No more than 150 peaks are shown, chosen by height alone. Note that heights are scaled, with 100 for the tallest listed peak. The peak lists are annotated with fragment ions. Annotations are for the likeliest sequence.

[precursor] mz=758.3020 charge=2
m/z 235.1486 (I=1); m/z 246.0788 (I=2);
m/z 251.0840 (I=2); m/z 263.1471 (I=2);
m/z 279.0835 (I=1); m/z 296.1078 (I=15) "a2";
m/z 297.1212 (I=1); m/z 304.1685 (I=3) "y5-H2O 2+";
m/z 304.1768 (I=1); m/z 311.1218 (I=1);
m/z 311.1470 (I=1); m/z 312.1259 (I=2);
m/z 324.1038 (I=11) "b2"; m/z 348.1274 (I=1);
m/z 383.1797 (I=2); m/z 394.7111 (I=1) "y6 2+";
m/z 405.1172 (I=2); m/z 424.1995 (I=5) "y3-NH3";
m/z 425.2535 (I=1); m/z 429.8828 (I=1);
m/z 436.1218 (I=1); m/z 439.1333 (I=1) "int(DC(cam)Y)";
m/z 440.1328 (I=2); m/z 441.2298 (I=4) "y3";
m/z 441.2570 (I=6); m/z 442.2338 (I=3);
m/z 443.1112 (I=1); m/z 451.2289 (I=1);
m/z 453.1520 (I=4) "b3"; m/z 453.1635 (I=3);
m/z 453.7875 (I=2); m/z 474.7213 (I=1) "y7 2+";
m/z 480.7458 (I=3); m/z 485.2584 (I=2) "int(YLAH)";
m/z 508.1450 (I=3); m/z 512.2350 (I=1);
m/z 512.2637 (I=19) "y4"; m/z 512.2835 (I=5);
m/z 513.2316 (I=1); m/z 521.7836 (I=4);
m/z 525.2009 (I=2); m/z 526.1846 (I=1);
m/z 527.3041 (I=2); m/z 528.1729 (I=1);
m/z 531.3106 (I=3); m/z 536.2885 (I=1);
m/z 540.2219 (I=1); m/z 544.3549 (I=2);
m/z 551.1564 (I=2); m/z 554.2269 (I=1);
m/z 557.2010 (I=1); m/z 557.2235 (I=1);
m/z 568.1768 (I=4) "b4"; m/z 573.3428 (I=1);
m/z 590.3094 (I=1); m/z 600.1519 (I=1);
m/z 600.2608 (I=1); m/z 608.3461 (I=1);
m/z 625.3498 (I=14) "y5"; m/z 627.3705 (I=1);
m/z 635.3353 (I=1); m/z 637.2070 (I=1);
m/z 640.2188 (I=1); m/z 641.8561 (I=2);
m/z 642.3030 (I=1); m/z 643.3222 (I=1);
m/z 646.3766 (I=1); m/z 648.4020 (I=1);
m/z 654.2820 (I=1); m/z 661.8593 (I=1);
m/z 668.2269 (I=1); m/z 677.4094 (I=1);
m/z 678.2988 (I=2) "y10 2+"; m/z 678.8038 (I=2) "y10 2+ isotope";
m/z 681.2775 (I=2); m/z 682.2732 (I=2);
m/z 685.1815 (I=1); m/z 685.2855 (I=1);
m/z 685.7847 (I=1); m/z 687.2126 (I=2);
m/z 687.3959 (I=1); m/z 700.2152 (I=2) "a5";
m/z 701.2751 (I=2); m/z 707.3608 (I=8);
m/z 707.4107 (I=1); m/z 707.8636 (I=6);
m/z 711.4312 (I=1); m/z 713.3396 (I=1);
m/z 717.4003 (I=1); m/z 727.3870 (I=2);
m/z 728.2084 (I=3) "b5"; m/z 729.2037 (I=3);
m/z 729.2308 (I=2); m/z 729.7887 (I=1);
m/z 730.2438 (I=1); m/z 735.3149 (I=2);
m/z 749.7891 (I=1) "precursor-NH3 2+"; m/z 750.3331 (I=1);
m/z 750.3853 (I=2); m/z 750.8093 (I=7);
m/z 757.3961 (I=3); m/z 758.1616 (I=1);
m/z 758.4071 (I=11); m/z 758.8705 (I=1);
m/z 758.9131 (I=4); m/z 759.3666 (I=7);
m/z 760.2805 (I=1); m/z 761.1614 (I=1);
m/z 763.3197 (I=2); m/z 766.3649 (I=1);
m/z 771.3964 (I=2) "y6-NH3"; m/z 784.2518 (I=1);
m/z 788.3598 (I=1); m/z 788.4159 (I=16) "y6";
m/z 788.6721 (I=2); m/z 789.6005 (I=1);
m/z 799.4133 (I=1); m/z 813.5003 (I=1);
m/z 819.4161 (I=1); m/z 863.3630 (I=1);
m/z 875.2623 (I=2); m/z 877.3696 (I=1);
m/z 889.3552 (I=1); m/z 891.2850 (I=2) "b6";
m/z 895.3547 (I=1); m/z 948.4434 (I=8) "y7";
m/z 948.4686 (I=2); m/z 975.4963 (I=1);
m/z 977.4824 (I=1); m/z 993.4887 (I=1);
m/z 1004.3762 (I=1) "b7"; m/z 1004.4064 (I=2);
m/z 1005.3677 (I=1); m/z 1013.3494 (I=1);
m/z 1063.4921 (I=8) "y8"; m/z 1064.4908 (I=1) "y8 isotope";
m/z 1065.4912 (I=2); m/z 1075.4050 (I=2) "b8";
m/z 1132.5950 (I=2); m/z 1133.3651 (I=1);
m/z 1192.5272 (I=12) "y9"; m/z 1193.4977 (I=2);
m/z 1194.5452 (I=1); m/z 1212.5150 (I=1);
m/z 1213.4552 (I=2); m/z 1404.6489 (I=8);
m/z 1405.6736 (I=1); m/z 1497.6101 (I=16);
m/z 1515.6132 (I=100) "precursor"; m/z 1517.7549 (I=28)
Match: C(cam)YEDC(cam)YLAHER, probability 0.99
Chemical formula: C63H90N18O22S2 | Theoretical neutral mass: 1514.5918 Da | Mass error: -1.6 ppm | Bond coverage: 8 of 10 | Measured neutral mass: 1514.589 Da | Order not fixed by the main ion series: H9-R11

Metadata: Organism: Arabidopsis thaliana. Recorded for this sample: material: seedlings; time: 10 days; extract: anti-GFP immunoprecipitation. Digestion of the proteins employed trypsin. Which instrument and fragmentation? timsTOF Pro and CID.